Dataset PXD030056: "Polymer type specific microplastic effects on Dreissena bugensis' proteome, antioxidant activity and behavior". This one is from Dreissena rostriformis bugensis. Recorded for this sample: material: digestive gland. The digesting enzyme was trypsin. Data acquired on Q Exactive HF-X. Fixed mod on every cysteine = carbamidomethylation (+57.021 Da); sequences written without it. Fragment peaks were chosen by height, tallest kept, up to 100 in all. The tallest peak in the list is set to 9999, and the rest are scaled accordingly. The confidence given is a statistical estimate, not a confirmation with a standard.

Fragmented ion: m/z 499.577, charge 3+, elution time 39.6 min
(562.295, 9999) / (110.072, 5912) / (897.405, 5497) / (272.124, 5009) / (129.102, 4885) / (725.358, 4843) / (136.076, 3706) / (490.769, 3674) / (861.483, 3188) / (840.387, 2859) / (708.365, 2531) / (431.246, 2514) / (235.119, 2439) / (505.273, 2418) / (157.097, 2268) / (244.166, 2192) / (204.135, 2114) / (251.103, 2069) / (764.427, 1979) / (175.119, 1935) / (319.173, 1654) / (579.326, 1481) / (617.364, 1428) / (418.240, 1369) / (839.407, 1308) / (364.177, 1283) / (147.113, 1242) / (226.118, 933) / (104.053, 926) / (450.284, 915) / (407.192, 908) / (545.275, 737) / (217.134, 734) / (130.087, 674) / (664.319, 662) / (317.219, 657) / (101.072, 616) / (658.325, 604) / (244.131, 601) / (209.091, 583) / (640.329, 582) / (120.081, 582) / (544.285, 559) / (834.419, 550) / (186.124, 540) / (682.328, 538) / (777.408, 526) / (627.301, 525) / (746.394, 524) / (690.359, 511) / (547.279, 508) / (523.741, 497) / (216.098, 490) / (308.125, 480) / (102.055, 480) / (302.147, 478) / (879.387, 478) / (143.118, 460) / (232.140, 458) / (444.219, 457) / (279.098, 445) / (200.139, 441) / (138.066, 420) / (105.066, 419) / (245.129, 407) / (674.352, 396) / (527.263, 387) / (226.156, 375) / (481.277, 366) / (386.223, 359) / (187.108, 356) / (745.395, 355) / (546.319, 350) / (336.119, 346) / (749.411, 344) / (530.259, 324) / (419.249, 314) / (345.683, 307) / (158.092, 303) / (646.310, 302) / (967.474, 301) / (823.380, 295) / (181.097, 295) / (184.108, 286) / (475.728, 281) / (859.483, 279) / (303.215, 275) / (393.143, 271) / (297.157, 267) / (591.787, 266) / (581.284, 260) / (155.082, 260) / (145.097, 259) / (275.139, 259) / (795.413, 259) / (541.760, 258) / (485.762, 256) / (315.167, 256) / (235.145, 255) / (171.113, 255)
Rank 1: DKATNQMEEFKR
Confidence: 99%
Bond coverage: 9 of 11 | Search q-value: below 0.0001 | From protein: Catalase (DPMN_042143, A0A9D4HWP6) | Observed mass: 1495.709 Da
Peak assignments: {"175.12": "y1", "303.22": "y2", "450.28": "y3", "579.33": "y4", "708.37": "y5", "839.41": "y6", "967.47": "y7", "591.79": "y9^2+", "627.30": "y10^2+", "244.13": "b2", "315.17": "b3", "530.26": "b5", "658.33": "b6", "158.09": "y1-17", "217.13": "y3-17^2+", "562.30": "y4-17", "690.36": "y5-18", "345.68": "y5-18^2+", "475.73": "y7-17^2+", "226.12": "b2-18", "297.16": "b3-18", "101.07": "immonium Q", "102.06": "immonium E", "104.05": "immonium M", "120.08": "immonium F"}
Probably co-isolated: VGDYGSVSGR, charge 2, m/z 498.74; its peaks: b2 157.10, y2 232.14, b3 272.12, y3 319.17, y4 418.24, y5 505.27, y7 725.36, y8 840.39, y9 897.41